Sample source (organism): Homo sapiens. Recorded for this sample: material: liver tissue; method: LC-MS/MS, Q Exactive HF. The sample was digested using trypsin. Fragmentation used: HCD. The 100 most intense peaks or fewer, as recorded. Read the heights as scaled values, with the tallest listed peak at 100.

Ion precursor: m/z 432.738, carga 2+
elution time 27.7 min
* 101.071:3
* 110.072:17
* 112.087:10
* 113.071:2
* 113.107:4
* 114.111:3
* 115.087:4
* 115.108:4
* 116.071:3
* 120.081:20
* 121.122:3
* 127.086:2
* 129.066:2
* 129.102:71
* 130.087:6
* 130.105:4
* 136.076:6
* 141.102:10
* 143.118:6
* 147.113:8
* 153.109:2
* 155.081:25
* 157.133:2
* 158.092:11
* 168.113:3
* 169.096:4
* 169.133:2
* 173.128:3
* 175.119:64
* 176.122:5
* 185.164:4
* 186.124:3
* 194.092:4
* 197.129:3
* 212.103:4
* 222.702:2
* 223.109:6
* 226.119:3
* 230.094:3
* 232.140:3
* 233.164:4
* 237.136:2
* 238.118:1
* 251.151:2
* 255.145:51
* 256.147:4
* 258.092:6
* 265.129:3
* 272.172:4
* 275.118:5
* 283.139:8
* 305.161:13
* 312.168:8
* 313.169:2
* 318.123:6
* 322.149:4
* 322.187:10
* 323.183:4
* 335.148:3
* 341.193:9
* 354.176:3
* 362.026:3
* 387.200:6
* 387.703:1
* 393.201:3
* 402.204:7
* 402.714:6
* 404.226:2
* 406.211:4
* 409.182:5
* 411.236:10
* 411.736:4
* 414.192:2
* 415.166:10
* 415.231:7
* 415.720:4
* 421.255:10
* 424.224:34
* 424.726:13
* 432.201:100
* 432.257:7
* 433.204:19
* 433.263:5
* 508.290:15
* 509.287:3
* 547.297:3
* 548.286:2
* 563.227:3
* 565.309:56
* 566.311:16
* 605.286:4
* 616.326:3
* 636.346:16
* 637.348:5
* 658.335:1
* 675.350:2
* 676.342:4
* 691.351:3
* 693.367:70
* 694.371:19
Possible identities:
1. [Carbamyl]-KGAGSVFR (0.99)
PTMs: carbamylation on the N-terminus; Calculated monoisotopic mass: 863.4614 Da; Share of listed intensity explained: 43%; Bonds covered: 7 of 7; Observed mass: 863.461 Da; Order taken from the database: none
Matched peaks:
internal GA-CO: 101.071
imm R-NH3: 112.087
imm F: 120.081
internal GA: 129.066
y1-NH3: 158.092
y1: 175.119
y1 iso1: 176.122
b2-NH3: 212.103
a3: 272.172
b3-NH3: 283.139
y2-NH3: 305.161
y2: 322.187
y3-NH3: 404.226
y3: 421.255
precursor-NH3 2+: 424.224
precursor-NH3 2+ iso1: 424.726
y4: 508.290
y5-H2O: 547.297
y5-NH3: 548.286
y5: 565.309
y5 iso1: 566.311
y6: 636.346
y6 iso1: 637.348
y7-NH3: 676.342
y7: 693.367
y7 iso1: 694.371